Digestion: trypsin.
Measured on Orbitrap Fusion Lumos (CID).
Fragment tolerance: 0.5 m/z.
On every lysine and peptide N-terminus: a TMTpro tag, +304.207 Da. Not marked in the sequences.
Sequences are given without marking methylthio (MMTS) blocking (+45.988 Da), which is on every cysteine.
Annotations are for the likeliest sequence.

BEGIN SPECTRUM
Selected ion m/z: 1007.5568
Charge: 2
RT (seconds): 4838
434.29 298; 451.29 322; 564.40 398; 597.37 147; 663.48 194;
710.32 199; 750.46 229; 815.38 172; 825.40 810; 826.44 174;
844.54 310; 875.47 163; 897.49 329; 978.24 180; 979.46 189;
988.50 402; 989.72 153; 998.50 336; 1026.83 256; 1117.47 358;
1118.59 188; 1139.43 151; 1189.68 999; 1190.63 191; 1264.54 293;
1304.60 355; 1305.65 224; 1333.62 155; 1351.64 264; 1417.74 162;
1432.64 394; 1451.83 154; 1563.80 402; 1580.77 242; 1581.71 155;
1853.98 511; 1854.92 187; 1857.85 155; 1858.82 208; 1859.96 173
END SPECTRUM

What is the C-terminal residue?
Lysine (K).

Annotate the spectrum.
451.29 y1 +K | 564.40 y2 +L | 663.48 y3 +V | 750.46 y4 +S | 897.49 y5 +F | 1189.68 y7 +YE | 1304.60 y8 +D | 1417.74 y9 +I | 1580.77 y10 +Y | 597.37 b2 +EY | 710.32 b3 +I | 825.40 b4 +D | 988.50 b5 +Y | 1117.47 b6 +E | 1264.54 b7 +F | 1351.64 b8 +S | 1563.80 b10 +VL | 1333.62 b8-H2O | 1432.64 b9-H2O | 434.29 b1 or y1-NH3 | 998.50 p-H2O 2+ | 826.44 b4 isotope | 1118.59 b6 isotope | 1190.63 y7 isotope | 1305.65 y8 isotope | 1581.71 y10 isotope

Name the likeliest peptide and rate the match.
EYIDYEFSVLK, 99%